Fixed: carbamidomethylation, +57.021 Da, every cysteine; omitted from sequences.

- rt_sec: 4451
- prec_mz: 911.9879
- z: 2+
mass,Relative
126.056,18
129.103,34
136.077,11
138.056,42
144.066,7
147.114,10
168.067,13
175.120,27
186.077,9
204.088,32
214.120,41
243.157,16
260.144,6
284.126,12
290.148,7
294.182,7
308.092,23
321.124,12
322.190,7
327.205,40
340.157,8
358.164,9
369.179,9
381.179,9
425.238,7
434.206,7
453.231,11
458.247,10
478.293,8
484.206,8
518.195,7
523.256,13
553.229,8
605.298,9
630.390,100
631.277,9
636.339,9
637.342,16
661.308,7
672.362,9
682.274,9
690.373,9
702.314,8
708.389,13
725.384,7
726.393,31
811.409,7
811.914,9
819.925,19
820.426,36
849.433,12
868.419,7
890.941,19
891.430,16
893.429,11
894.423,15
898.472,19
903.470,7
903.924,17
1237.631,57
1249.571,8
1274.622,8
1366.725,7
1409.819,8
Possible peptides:
1. VNIMKPNQPSGSIYFK [99%]
Bond coverage: 8 of 15
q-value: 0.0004
From protein: Vitellogenin domain-containing protein (IscW_ISCW004526, B7PH02)
Species: Ixodes scapularis
Order not shown by the fragments: V1-N2, P6-Q8, P9-I13
Annotation:
  129.103 y1-H2O+
  136.077 immonium Y
  147.114 y1+
  214.120 b2+
  294.182 y2+
  327.205 b3+
  458.247 b4+
  605.298 PSGSIY internal
  898.472 y8+
  903.470 prec-NH3++
  1237.631 y11+
  1366.725 b13+

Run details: Species in the dataset: Ixodes scapularis and Oryctolagus cuniculus. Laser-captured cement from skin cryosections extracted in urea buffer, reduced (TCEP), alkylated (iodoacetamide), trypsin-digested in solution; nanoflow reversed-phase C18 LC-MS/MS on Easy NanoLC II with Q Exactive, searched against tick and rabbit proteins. Sample conditions: extract: urea protein extract, trypsin digest. The peptides come from proteins digested with trypsin. MS used: Q Exactive HF.